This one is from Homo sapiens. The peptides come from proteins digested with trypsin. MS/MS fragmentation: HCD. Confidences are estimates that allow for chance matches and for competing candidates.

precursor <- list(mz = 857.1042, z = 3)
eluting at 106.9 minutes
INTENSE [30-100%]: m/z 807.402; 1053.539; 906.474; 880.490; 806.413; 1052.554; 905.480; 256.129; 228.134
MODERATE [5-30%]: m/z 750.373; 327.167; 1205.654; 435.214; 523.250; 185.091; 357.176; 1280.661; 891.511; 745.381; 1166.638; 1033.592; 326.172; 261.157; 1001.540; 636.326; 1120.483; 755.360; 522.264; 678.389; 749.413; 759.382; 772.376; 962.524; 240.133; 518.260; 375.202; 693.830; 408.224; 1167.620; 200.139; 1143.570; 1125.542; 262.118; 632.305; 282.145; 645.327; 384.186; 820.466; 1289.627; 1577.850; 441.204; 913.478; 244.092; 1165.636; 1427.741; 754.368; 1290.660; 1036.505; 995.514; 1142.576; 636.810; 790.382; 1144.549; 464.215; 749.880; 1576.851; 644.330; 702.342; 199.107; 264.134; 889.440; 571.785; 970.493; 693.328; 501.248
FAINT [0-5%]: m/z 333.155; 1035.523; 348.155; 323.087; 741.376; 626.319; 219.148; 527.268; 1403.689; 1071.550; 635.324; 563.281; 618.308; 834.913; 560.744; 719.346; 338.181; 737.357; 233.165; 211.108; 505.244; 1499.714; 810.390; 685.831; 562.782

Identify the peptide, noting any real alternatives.
QKVEGTEPTTAFNLFVGNLN[+0.9840]FNK (fairly high) or QKVEGTEPTTAFNLFVGN[+0.9840]LNFNK (very low)
Positional isomers that this scan does not fully resolve.

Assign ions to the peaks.
internal PT at 199.107, internal NL-CO at 200.139, internal NL at 228.134, b2-NH3 at 240.133, y2 at 261.157, internal FN at 262.118, internal AFN at 333.155, internal FNL at 375.202, y3 at 408.224, b8 2+ at 435.214, y4-H2O at 505.244, internal PTTAF at 518.260, y4 at 523.250, y9 2+ at 527.268, b11-H2O 2+ at 562.782, b11-NH3 2+ at 563.281, b11 2+ at 571.785, b6-NH3 at 626.319, internal PTTAFN at 632.305, y5 at 636.326, b12-NH3 2+ at 636.810, b12 2+ at 645.327, b13-H2O 2+ at 693.328, b13-NH3 2+ at 693.830, b13 2+ at 702.342, y13-NH3 2+ at 741.376, y13 2+ at 749.880, y6 at 750.373, b7-H2O at 754.368, b7-NH3 at 755.360, b7 at 772.376, y7-NH3 at 790.382, y7 at 807.402, y8-NH3 at 889.440, y8 at 906.474, b9 at 970.493, y9-NH3 at 1036.505, y9 at 1053.539, b10 at 1071.550, b11-NH3 at 1125.542, b11 at 1142.576, y10 at 1166.638, y11 at 1280.661, b12 at 1289.627, b13 at 1403.689, y12 at 1427.741, b14-NH3 at 1499.714

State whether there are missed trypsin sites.
Number missed: 1, directly after K2.

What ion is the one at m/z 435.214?
m/z 435.214 is assigned as b8 2+, that is, the first 8 residues (QKVEGTEP), charge 2+.